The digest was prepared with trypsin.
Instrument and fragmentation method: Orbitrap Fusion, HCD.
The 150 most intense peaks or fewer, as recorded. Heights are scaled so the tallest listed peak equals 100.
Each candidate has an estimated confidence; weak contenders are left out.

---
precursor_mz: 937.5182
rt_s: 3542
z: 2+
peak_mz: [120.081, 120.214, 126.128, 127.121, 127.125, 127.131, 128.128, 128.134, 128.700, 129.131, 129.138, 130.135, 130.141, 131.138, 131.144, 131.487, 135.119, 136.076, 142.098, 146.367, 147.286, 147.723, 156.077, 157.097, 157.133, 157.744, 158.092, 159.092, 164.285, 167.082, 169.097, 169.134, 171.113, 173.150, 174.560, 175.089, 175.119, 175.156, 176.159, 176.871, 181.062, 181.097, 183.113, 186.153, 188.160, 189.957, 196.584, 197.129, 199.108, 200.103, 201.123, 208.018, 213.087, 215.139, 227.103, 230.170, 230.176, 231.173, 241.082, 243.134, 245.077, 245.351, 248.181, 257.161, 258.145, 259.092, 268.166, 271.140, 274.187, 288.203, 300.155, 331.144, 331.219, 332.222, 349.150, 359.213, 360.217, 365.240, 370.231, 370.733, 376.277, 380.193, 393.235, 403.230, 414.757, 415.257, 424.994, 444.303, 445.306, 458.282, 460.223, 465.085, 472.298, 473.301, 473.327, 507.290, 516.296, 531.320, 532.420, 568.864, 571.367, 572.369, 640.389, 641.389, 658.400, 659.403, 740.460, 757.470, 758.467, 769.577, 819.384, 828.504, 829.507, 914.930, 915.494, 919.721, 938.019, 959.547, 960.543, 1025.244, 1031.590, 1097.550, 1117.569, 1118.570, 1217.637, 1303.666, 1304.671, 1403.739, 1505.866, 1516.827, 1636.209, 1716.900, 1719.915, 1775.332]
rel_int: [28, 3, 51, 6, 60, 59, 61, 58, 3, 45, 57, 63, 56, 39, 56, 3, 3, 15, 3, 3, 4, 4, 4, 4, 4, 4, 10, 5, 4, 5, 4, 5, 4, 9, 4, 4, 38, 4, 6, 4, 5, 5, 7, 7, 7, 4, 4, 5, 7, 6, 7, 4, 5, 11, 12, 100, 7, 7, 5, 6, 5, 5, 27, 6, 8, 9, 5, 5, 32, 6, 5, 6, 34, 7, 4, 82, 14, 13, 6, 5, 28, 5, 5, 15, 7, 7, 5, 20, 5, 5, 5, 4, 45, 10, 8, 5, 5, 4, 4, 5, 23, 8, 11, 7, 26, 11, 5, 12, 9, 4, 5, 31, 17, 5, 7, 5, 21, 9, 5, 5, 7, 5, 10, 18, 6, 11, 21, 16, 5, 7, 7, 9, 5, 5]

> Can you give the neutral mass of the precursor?
1873.022 Da, calculated as (m/z − 1.00728) × 2.

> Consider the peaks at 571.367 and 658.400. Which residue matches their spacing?
The observed gap, 87.033, agrees with the residue mass of serine (S), 87.032.

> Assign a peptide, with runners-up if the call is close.
[+229.1629]-EIVSVAMAQALEEVR (confidence 0.99)

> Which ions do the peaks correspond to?
126.128,reporter ion
127.121,reporter ion
127.125,reporter ion
127.131,reporter ion
128.128,reporter ion
128.134,reporter ion
129.131,reporter ion
129.138,reporter ion
130.135,reporter ion
130.141,reporter ion
131.138,reporter ion
131.144,reporter ion
158.092,y1-NH3+
175.119,y1+
230.170,whole tag
231.173,whole tag M+1
257.161,y2-NH3+
258.145,SVA internal
271.140,AQA internal
274.187,y2+
331.144,MAQ internal
331.219,a1+
332.222,a1+ M+1
359.213,b1+
360.217,b1+ M+1
403.230,y3+
444.303,a2+
445.306,a2+ M+1
472.298,b2+
473.301,b2+ M+1
571.367,b3+
572.369,b3+ M+1
640.389,b4-H2O+
641.389,b4-H2O+ M+1
658.400,b4+
659.403,b4+ M+1
757.470,b5+
758.467,b5+ M+1
828.504,b6+
829.507,b6+ M+1
915.494,y8+
959.547,b7+
960.543,b7+ M+1
1117.569,y10+
1303.666,y12+

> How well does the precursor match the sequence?
Compared with the calculated m/z (937.5164), the error amounts to +2.0 ppm.

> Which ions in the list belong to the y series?
y1, y2, y3, y8, y10 and y12.

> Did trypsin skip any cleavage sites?
None were missed.